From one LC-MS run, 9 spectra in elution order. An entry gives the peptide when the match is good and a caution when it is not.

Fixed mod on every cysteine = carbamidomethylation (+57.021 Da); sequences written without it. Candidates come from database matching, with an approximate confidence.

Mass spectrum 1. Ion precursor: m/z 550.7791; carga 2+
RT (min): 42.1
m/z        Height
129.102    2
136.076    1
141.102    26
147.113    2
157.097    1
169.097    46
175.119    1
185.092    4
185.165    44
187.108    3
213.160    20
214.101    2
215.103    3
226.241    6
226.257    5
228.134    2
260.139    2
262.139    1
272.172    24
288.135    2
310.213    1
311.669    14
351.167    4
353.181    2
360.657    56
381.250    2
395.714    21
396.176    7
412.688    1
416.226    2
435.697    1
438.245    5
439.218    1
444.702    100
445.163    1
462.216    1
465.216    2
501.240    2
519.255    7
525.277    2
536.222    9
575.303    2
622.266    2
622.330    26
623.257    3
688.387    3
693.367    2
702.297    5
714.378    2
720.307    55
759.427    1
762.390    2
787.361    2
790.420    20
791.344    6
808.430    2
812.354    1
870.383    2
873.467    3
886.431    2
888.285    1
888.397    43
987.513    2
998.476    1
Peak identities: 175.119: y1; 272.172: y2; 536.222: y4; 623.257: y5; 720.307: y6; 360.657: y6(2+); 791.344: y7; 396.176: y7(2+); 888.397: y8; 444.702: y8(2+); 501.240: y9(2+); 213.160: b2; 310.213: b3; 381.250: b4; 438.245: y4-H3PO4; 525.277: y5-H3PO4; 622.330: y6-H3PO4; 702.297: y6-H2O; 311.669: y6-H3PO4(2+); 693.367: y7-H3PO4; 790.420: y8-H3PO4; 870.383: y8-H2O; 395.714: y8-H3PO4(2+); 435.697: y8-H2O(2+); 185.165: a2; 141.102: internal PA-CO; 157.097: internal PS-CO; 169.097: internal PA; 185.092: internal PS; 353.181: internal PAPS
Top candidate: VIPAPSPS(ph)PR (prob. 99%)
Precursor error: +0.9 ppm
Probable co-eluting peptide: LNNAILAEDK [z=2] - 147.113: y1; 228.134: b2; 262.139: y2; 462.216: y4; 575.303: y5; 688.387: y6; 759.427: y7; 873.467: y8; 987.513: y9

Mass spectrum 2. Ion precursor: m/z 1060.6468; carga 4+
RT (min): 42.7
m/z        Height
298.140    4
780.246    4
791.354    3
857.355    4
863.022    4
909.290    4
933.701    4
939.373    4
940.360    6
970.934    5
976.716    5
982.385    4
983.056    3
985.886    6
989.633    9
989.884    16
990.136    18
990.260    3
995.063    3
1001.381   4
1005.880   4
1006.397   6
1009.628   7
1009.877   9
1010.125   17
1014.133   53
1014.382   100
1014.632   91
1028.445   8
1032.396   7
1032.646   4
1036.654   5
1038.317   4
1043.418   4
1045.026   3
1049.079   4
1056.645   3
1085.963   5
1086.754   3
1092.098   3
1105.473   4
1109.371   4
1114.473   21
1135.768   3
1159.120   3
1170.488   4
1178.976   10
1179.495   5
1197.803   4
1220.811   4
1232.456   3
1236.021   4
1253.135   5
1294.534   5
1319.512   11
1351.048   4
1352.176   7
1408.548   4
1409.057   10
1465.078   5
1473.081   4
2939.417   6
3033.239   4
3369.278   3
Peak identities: 970.934: y17(2+); 1028.445: y18(2+); 1085.963: y19(2+); 1114.473: y20(2+); 1178.976: y21(2+); 1236.021: y22(2+); 1351.048: y24(2+); 1408.548: y25(2+); 939.373: y25(3+); 1473.081: y26(2+); 982.385: y26(3+); 1049.079: y28(3+); 1092.098: y29(3+); 1014.133: y36(4+); 1105.473: y20-H2O(2+); 1170.488: y21-NH3(2+); 1014.382: y36(4+)+i; 1014.632: y36(4+)+2i; 1409.057: y25(2+)+i
Top candidate: DAPAES(ph)DAEEEAEDDDNEGDDSDNESKSEETKEAEETK (prob. 90%)
Precursor error: +0.1 ppm

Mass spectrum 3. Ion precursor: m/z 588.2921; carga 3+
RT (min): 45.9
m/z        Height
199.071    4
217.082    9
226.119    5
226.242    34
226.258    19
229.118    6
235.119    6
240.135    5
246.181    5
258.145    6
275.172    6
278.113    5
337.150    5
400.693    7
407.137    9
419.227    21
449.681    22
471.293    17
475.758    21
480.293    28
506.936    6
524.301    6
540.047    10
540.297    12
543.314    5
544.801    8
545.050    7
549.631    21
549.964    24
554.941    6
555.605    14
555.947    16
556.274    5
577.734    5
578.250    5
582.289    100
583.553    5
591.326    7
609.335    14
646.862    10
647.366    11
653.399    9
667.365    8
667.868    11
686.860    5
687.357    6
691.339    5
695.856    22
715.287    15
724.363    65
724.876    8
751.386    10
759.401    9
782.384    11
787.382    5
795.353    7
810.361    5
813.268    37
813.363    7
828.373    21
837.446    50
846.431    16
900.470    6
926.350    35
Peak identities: 275.172: y2; 471.293: y4; 475.758: y8(2+); 695.856: y12(2+); 506.936: y13(3+); 813.363: b7; 258.145: y2-NH3; 653.399: y6-H3PO4; 646.862: y12-H3PO4(2+); 795.353: b7-H2O; 217.082: a2; 582.289: p-H2O(3+); 647.366: y12-H3PO4(2+)+i
Top candidate: EDKPLDDAKLS(ph)PVQK (prob. 90%)
Precursor error: -0.3 ppm

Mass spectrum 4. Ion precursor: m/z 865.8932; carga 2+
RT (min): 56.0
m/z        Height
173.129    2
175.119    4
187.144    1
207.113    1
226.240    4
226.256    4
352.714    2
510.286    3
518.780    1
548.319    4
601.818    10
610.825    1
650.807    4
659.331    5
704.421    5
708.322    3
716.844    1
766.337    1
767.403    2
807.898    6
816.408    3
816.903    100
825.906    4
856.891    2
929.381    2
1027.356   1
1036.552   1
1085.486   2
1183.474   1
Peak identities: 175.119: y1; 548.319: y4; 704.421: y5; 510.286: y8(2+); 650.807: y11(2+); 708.322: y12(2+); 1027.356: b10; 1183.474: b11; 601.818: y11-H3PO4(2+); 659.331: y12-H3PO4(2+); 716.844: y13-H3PO4(2+); 929.381: b10-H3PO4; 1085.486: b11-H3PO4; 173.129: a2; 816.903: p-H3PO4(2+); 856.891: p-H2O(2+)
Top candidate: SLDDGGS(ph)TVDRPYLR (prob. 95%)
Precursor error: +2.7 ppm

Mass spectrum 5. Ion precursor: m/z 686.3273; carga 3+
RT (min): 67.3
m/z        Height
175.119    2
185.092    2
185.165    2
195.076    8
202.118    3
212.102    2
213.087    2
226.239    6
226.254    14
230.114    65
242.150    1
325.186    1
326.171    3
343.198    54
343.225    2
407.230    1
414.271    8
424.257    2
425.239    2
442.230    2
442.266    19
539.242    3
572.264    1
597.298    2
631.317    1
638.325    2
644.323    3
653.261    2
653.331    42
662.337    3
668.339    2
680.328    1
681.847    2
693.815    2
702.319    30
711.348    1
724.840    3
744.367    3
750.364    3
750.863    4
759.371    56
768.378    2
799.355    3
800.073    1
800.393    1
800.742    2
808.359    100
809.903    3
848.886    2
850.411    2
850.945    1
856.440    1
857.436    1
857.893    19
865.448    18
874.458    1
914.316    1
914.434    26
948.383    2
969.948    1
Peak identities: 175.119: y1; 597.298: y5; 948.383: y8; 702.319: y12(2+); 808.359: y14(2+); 857.893: y15(2+); 572.264: y15(3+); 914.434: y16(2+); 230.114: b2; 343.198: b3; 442.266: b4; 850.411: y8-H3PO4; 653.331: y12-H3PO4(2+); 759.371: y14-H3PO4(2+); 799.355: y14-H2O(2+); 848.886: y15-H2O(2+); 865.448: y16-H3PO4(2+); 969.948: y17-NH3(2+); 212.102: b2-H2O; 213.087: b2-NH3; 325.186: b3-H2O; 326.171: b3-NH3; 424.257: b4-H2O; 425.239: b4-NH3; 202.118: a2; 414.271: a4; 680.328: p-H2O(3+); 185.092: internal PS; 242.150: internal QL; 668.339: internal PDPTTR
Top candidate: TQLVPDPTTRPSS(ph)SSFTR (prob. 45%) / TQLVPDPTTRPS(ph)SSSFTR (prob. 35%) / other (prob. 20%)
The peaks do not settle the modification site.

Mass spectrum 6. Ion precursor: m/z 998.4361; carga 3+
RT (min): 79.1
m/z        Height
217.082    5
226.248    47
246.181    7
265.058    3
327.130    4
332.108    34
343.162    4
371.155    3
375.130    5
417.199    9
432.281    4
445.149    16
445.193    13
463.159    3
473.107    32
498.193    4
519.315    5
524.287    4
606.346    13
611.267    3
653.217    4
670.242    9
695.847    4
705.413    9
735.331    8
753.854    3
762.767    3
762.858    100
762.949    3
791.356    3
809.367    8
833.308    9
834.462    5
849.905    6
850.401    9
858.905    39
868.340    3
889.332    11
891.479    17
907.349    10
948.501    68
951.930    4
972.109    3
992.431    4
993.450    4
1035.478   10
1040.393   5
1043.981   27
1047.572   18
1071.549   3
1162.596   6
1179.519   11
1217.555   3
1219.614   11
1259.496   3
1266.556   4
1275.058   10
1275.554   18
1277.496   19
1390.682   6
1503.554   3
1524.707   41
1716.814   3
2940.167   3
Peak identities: 246.181: y2; 432.281: y4; 519.315: y5; 606.346: y6; 705.413: y7; 834.462: y8; 891.479: y9; 948.501: y10; 1047.572: y11; 524.287: y11(2+); 1162.596: y12; 1219.614: y13; 1390.682: y15; 695.847: y15(2+); 1716.814: y18; 858.905: y18(2+); 951.930: y20(2+); 1043.981: y22(2+); 1275.058: y26(2+); 217.082: b2; 332.108: b3; 445.193: b4; 907.349: b8; 1277.496: b12; 849.905: y18-H2O(2+); 850.401: y18-NH3(2+); 1035.478: y22-NH3(2+); 1266.556: y26-NH3(2+); 611.267: b6-H3PO4; 809.367: b8-H3PO4; 889.332: b8-H2O; 993.450: b10-H3PO4; 1179.519: b12-H3PO4; 1259.496: b12-H2O; 417.199: a4; 992.431: p-H2O(3+); 265.058: internal PS(ph); 327.130: internal PND; 343.162: internal TPSG; 371.155: internal PSGE; 463.159: internal PS(ph)PT; 498.193: internal PNDGN; 1275.554: y26(2+)+i
Top candidate: TDDLPS(ph)PTPSGEPNDGNGDVGGEVSSSVVK (prob. 90%) / TDDLPSPT(ph)PSGEPNDGNGDVGGEVSSSVVK (prob. 10%)
The peaks do not settle the modification site.
Precursor error: +1.4 ppm

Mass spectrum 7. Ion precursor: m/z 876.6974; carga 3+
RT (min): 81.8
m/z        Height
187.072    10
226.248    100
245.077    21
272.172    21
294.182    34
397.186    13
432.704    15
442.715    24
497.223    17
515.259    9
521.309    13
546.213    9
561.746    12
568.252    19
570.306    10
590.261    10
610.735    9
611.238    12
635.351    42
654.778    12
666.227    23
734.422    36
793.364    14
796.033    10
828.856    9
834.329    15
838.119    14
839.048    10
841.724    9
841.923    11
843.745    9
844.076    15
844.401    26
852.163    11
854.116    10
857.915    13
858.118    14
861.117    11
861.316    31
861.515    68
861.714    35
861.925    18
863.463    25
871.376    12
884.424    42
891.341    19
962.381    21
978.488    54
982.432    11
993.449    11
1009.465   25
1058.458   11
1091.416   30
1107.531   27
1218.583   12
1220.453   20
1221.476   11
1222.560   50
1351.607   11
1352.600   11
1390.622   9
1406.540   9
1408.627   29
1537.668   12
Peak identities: 294.182: y2; 521.309: y4; 635.351: y5; 734.422: y6; 863.463: y7; 978.488: y8; 1107.531: y9; 1222.560: y10; 1351.607: y11; 1408.627: y12; 1537.668: y13; 666.227: b5; 891.341: b7; 962.381: b8; 1091.416: b9; 546.213: b9(2+); 1220.453: b10; 610.735: b10(2+); 1406.540: b12; 1390.622: y12-H2O; 568.252: b5-H3PO4; 793.364: b7-H3PO4; 397.186: b7-H3PO4(2+); 432.704: b8-H3PO4(2+); 993.449: b9-H3PO4; 497.223: b9-H3PO4(2+); 561.746: b10-H3PO4(2+); 590.261: b11-H3PO4(2+); 654.778: b12-H3PO4(2+); 834.329: b15-H3PO4(2+); 187.072: internal EG; 245.077: internal ED; 611.238: b10(2+)+i; 1352.600: y11+i
Top candidate: S(ph)PTHYPQAEEGEDEDEVNNLFK (prob. 70%) / SPT(ph)HYPQAEEGEDEDEVNNLFK (prob. 25%)
The peaks do not settle the modification site.

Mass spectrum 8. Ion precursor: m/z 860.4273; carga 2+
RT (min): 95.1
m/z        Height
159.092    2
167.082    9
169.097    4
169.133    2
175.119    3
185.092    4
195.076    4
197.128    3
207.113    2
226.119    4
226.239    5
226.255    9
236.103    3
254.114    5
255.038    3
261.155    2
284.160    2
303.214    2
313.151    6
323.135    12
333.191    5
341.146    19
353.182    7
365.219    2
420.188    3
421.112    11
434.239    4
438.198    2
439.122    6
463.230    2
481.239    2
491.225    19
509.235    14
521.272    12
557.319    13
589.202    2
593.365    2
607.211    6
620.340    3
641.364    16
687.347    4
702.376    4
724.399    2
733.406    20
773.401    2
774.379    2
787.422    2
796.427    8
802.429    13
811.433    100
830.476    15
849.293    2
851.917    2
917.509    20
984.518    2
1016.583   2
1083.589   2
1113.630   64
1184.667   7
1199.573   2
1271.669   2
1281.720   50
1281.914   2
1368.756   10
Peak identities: 333.191: y2; 434.239: y3; 521.272: y4; 620.340: y5; 830.476: y7; 917.509: y8; 1016.583: y9; 1113.630: y10; 557.319: y10(2+); 1184.667: y11; 1281.720: y12; 641.364: y12(2+); 1368.756: y13; 733.406: y14(2+); 255.038: b2; 439.122: b4; 607.211: b6; 1199.573: b12; 724.399: y14-H2O(2+); 254.114: b3-H3PO4; 341.146: b4-H3PO4; 421.112: b4-H2O; 438.198: b5-H3PO4; 509.235: b6-H3PO4; 589.202: b6-H2O; 811.433: p-H3PO4(2+); 167.082: internal PS-H2O; 169.097: internal PA; 169.133: internal PV-CO; 185.092: internal PS; 197.128: internal PV; 284.160: internal PVS; 353.182: internal PSPA; 365.219: internal PAPV; 593.365: internal PVSPLV; 159.092: Imm-W
Top candidate: SS(ph)PSPAPVSPLVSTWK (prob. 65%) / S(ph)SPSPAPVSPLVSTWK (prob. 25%)
The peaks do not settle the modification site.

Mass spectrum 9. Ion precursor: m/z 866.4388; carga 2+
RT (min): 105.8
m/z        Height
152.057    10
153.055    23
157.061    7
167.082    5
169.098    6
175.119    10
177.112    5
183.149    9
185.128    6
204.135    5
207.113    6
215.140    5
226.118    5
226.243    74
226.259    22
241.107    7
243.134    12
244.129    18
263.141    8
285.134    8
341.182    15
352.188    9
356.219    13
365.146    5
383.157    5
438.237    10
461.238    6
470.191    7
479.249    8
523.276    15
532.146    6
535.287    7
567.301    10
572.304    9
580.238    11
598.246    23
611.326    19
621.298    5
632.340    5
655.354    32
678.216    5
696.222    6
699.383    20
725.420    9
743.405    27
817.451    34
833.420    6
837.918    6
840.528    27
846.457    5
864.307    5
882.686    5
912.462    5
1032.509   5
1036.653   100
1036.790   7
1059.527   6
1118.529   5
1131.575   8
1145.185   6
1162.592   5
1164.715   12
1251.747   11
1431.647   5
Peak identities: 175.119: y1; 840.528: y8; 1036.653: y10; 1164.715: y11; 1251.747: y12; 725.420: y14(2+); 696.222: b6; 383.157: b4-H3PO4; 470.191: b5-H3PO4; 598.246: b6-H3PO4; 678.216: b6-H2O; 817.451: p-H3PO4(2+)
Top candidate: DS(ph)PTSQPVPIVALATR (prob. 85%) / other (prob. 15%)
Precursor error: +1.5 ppm

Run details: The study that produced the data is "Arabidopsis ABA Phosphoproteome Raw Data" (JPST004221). Source species: Arabidopsis thaliana. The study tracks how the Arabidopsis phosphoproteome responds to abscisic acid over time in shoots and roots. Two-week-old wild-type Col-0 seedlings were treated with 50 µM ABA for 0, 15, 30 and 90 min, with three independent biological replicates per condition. Sample conditions: strain: Col-0; genotype: wild type; material: root; treatment: abscisic acid (ABA); dose: 50 µM; time: 0 min; extract: phosphopeptide enrichment (HAMMOC). The proteins underwent trypsin digestion. Data were collected with HCD fragmentation on Q Exactive.